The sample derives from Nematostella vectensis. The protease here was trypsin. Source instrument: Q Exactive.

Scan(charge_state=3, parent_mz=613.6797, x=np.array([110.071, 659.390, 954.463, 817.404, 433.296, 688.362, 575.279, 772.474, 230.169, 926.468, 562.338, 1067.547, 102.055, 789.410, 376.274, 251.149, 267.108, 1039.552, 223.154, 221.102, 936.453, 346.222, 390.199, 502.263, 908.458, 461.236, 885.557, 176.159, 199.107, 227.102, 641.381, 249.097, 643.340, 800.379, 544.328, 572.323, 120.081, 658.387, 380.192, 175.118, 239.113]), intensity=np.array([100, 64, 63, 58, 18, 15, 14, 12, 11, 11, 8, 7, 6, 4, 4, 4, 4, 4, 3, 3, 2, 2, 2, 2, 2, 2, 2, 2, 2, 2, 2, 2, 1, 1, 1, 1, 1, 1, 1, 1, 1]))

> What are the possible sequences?
* [+229.1629]-C[+57.0215]ANLEHLLPEGK[+229.1629]: 99%

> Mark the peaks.
imm. E at 102.055; imm. H at 110.071; internal PE-CO at 199.107; internal HL-CO at 223.154; internal PE at 227.102; cleaved tag at 230.169; internal EH-CO at 239.113; internal EH-H2O at 249.097; internal HL at 251.149; internal EH at 267.108; y1 at 376.274; internal LEH at 380.192; b1 at 390.199; y2 at 433.296; b2 at 461.236; y3-H2O at 544.328; y3 at 562.338; b3 at 575.279; y4-H2O at 641.381; y4 at 659.390; b4 at 688.362; y5 at 772.474; a5 at 789.410; b5-NH3 at 800.379; b5 at 817.404; y6 at 885.557; a6 at 926.468; b6-H2O at 936.453; b6 at 954.463; a7 at 1039.552; b7 at 1067.547

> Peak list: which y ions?
y1, y2, y3, y4, y5 and y6.

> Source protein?
Transmembrane protein 143 (NEMVEDRAFT_v1g125584, A7SP24), residues 191 to 202.